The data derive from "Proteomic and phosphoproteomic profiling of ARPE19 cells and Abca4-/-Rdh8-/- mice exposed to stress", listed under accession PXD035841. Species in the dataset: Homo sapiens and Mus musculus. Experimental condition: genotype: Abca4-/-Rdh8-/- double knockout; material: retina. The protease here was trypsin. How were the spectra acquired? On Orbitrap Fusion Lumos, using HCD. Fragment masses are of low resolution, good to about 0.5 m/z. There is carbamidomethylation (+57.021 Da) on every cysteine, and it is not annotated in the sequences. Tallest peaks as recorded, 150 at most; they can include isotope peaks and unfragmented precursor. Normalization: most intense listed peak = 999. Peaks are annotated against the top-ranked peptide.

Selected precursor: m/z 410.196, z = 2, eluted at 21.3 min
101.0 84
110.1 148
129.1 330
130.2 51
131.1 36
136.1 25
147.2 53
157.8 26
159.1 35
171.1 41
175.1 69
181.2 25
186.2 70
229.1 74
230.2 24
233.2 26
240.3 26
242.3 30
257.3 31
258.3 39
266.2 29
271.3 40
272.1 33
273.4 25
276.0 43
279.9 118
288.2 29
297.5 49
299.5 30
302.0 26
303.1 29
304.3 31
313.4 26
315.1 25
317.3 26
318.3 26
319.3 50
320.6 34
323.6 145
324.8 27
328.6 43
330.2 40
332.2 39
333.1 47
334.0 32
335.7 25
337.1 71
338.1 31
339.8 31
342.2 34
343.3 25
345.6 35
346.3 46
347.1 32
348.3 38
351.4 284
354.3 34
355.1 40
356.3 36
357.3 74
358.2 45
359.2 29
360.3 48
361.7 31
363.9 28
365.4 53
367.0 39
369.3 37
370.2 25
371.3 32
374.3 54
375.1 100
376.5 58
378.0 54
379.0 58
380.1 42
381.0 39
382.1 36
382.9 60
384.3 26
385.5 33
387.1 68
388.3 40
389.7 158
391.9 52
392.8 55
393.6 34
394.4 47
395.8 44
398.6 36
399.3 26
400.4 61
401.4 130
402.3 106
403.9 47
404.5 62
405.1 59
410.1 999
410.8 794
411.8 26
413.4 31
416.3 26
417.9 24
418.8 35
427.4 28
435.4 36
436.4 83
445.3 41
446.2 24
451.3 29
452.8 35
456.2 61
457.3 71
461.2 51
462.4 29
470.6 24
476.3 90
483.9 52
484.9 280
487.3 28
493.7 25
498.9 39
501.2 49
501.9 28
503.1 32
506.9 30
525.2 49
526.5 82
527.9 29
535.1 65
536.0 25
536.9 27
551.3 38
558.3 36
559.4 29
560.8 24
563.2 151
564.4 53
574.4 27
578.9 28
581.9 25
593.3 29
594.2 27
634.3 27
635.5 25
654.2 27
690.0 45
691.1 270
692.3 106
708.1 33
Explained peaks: 129.1 b2 | 691.1 y7 | 563.2 y5 | 401.4 parent-H2O²⁺ | 692.3 y7+i | 476.3 y4 | 186.2 b3 | 405.1 y3 | 147.2 y1 | 634.3 y6
Proposed sequence: GAGASAEEK (0.99)
PTMs: none | Formula: C32H54N10O15 | Monoisotopic mass: 818.3770 Da | Share of listed intensity explained: 14% | Bonds covered: 6 of 8 | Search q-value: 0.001